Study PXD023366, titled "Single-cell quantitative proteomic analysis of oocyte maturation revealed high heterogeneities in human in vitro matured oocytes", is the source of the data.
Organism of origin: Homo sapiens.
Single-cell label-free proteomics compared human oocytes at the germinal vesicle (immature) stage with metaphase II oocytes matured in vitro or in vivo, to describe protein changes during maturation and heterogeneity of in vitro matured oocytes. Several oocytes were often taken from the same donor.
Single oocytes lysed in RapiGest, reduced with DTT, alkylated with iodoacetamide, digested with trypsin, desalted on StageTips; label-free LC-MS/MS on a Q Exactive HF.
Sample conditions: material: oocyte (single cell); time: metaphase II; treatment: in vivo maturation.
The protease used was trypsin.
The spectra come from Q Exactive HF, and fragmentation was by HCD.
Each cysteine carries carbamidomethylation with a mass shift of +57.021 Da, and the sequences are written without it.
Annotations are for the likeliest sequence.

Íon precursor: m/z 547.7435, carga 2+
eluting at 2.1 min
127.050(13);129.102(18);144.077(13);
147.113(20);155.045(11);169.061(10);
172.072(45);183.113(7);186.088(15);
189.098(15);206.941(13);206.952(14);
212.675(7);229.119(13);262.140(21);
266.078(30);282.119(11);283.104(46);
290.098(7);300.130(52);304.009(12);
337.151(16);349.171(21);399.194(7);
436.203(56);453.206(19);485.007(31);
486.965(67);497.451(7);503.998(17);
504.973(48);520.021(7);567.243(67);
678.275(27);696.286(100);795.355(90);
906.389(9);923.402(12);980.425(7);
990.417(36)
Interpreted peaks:
y_1-H2O+: 129.10
a_2+: 144.08
y_1+: 147.11
b_2-NH3+: 155.05
b_2+: 172.07
internal GQ: 186.09
internal VE: 229.12
y_2+: 262.14
b_3-H2O+: 282.12
b_3-NH3+: 283.10
internal SSD: 290.10
b_3+: 300.13
y_3+: 349.17
b_4+: 399.19
y_4+: 436.20
y_8-H2O++: 453.21
y_5+: 567.24
y_6-H2O+: 678.28
y_6+: 696.29
y_7+: 795.36
y_8-NH3+: 906.39
y_9+: 980.43
Shortlist: {"NGQVEMSSDK": "99%"}
Elemental formula: C42H71N13O19S | Share of listed intensity explained: 65% | Bonds covered: 9 of 9 | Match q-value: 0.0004 | Protein: Inactive protein-arginine deiminase type-6 (PADI6, Q6TGC4) | Residues: 133-142 | Protein's organism: Homo sapiens | Precursor neutral mass: 1093.472 Da